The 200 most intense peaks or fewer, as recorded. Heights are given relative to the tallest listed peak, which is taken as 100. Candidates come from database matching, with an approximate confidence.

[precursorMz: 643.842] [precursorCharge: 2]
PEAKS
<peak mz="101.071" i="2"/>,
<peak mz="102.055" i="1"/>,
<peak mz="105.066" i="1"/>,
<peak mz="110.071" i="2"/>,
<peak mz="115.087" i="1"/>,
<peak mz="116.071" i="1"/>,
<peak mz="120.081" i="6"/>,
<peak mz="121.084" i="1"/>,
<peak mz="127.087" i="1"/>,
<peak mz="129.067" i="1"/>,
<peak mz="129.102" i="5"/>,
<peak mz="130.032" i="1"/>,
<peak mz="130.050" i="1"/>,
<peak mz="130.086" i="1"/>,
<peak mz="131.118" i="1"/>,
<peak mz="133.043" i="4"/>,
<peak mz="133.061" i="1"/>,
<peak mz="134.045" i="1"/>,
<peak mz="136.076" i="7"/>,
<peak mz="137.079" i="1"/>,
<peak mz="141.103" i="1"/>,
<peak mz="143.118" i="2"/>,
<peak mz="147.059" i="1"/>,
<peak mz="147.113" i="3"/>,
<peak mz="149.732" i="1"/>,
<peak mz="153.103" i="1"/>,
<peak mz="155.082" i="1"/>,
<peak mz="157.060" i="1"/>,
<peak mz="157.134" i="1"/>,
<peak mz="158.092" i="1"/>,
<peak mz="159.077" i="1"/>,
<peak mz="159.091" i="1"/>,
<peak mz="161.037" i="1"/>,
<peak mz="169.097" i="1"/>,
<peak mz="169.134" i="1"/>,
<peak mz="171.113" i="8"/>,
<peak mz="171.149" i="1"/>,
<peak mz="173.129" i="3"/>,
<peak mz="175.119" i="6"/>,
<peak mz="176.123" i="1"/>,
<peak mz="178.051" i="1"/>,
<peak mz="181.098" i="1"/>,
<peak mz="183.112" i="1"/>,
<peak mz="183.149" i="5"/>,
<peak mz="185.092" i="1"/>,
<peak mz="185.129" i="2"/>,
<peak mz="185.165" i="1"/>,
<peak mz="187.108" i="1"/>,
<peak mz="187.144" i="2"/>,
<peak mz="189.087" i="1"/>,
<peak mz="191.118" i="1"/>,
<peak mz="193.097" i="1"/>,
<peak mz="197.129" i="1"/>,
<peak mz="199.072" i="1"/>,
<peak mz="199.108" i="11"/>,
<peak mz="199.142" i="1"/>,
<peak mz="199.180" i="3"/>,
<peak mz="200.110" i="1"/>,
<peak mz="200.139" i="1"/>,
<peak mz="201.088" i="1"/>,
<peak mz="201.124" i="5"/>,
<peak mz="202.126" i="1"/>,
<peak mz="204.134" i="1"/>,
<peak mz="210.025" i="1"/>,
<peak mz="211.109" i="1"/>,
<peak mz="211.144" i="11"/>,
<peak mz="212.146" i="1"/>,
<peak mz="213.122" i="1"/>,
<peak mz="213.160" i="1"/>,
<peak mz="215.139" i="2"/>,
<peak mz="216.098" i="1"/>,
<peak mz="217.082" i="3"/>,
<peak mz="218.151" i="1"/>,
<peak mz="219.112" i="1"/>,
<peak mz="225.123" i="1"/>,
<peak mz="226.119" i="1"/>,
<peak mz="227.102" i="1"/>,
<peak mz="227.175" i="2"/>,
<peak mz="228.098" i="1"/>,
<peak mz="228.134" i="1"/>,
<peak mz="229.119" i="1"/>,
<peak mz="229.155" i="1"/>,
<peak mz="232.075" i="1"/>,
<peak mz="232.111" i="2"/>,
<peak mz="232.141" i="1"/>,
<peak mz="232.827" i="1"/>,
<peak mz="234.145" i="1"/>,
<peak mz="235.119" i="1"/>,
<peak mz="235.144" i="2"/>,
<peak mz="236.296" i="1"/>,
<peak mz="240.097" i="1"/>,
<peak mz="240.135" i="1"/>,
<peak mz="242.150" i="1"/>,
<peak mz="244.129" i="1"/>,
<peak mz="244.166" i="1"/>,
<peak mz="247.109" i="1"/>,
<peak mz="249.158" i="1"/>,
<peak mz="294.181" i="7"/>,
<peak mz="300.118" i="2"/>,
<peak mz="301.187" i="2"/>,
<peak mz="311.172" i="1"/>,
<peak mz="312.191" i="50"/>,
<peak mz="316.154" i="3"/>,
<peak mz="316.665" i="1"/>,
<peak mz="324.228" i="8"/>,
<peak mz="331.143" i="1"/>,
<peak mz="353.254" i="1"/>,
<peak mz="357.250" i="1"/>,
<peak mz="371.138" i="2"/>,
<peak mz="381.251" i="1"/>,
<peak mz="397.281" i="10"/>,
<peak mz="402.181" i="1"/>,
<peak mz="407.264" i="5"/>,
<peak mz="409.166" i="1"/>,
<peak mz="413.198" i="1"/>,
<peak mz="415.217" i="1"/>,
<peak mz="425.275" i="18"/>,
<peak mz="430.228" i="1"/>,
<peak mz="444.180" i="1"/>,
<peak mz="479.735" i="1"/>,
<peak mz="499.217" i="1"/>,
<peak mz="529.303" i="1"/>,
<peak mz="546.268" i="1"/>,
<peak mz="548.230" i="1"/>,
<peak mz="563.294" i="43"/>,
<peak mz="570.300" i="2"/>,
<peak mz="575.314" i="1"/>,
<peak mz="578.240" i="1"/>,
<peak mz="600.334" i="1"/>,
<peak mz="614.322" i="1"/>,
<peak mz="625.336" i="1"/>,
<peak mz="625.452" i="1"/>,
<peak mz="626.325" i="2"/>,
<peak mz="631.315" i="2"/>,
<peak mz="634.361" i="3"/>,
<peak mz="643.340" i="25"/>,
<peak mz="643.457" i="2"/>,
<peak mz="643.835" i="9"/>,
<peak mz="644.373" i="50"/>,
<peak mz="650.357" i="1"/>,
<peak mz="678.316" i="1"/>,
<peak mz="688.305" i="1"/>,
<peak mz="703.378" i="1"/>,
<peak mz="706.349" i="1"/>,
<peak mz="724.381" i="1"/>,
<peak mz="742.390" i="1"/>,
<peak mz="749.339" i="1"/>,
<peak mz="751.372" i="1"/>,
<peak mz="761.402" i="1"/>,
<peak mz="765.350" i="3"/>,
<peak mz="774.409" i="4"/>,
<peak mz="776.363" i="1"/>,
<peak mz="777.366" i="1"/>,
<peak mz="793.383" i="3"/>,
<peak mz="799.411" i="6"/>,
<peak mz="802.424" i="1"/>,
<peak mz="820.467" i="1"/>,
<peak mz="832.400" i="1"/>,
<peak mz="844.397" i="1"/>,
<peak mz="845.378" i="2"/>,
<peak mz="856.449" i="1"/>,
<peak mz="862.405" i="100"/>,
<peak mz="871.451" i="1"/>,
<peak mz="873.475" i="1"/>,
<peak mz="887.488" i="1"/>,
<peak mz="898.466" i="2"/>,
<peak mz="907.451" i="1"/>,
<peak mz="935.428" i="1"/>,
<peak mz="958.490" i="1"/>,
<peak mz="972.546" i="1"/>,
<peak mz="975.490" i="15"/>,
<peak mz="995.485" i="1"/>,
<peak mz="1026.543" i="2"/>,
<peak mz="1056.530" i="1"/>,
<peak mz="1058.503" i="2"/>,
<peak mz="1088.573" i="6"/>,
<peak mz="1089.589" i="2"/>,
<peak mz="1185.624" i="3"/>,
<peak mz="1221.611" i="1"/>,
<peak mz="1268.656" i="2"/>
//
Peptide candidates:
1. TPLLPSDPYQR [0.99]
Mods: none
Chemical formula: C58H91N15O18
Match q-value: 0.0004
Annotation:
ion	m/z
y7	862.405
b3	312.191
y4	563.294
b4	425.275
y8	975.490
b2	199.108
internal PL	211.144
a4	397.281
parent^2	643.835
a2	171.113
internal PLL	324.228
immonium Y	136.076
b3-18	294.181
y1	175.119
y9	1088.573
internal PL-28	183.149
b4-18	407.264
y10	1185.624
internal LL-28	199.180
y6	765.350
y7-17	845.378
internal LL	227.175
immonium Q	101.071
internal PSD	300.118
y5	678.316
y7-18	844.397
b7	724.381
b2-18	181.098
internal PL+i	212.146
y4-17	546.268
y1-17	158.092
y1+i	176.123
b2+i	200.110
immonium Y+i	137.079
internal PS	185.092
y8-17^2	479.735

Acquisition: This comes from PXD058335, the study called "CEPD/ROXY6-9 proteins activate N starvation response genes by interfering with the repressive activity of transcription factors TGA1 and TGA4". Species sampled: Arabidopsis thaliana. Sample conditions: strain: Col-0; material: root; treatment: biotin 150 µM, 1 h; extract: streptavidin pull-down of biotinylated proteins. Protease used: trypsin. Note that the instrument was Q Exactive HF. The peak lists were processed by MaxQuant, which moves fragments of known charge to their 1+ m/z.